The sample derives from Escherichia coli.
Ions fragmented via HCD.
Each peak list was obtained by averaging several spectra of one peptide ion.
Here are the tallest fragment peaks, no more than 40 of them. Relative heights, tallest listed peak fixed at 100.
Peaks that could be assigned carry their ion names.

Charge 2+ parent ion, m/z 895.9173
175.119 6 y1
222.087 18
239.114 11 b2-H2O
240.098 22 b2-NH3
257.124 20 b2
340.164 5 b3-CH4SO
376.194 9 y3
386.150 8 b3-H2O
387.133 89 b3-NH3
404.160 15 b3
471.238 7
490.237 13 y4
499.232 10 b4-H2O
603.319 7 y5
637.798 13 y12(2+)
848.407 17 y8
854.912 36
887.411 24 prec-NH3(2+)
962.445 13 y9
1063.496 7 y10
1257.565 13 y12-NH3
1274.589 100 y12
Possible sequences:
* QQM(ox)LPNTNGGMLNSNR - 0.99
Mods: oxidation on M3; Elemental formula: C70H119N25O26S2; Calculated monoisotopic mass: 1789.8200 Da; Intensity explained: 87%; Source protein: Uncharacterized protein YhhA (yhhA, P0ADX7); Location: 93-108; Organism: Escherichia coli